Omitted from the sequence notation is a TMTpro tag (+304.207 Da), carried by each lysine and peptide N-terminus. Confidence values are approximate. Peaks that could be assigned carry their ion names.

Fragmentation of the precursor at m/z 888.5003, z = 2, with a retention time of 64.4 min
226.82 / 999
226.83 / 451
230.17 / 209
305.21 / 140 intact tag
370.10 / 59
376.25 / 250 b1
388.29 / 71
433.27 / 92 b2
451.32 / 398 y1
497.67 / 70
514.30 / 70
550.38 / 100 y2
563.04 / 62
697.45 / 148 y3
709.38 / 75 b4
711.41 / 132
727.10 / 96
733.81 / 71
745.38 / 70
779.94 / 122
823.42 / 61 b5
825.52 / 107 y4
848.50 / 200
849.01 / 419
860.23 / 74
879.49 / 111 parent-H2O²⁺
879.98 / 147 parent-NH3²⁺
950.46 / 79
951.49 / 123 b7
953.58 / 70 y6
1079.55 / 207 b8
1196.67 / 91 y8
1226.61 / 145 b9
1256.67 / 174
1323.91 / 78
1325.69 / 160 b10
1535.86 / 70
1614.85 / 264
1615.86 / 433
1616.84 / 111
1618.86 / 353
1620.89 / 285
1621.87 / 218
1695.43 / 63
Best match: AGFENGAQFVK
Assignment confidence: 99%
Elemental formula: C69[13C]14H128N16[15N]4O22; Monoisotopic mass: 1774.9863 Da; Share of listed intensity explained: 31%; Bond coverage: 9 of 10; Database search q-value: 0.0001; Observed mass: 1774.986 Da

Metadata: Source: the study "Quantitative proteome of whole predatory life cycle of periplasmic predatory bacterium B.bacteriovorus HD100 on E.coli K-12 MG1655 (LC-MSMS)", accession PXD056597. Taxonomy: Bdellovibrio bacteriovorus HD100. Sample details: strain: HD100 and K-12 MG1655; material: cell pellet; genotype: wild type; medium: Ca/HEPES buffer. The digest was prepared with trypsin. For these measurements the instrument was Orbitrap Fusion Lumos.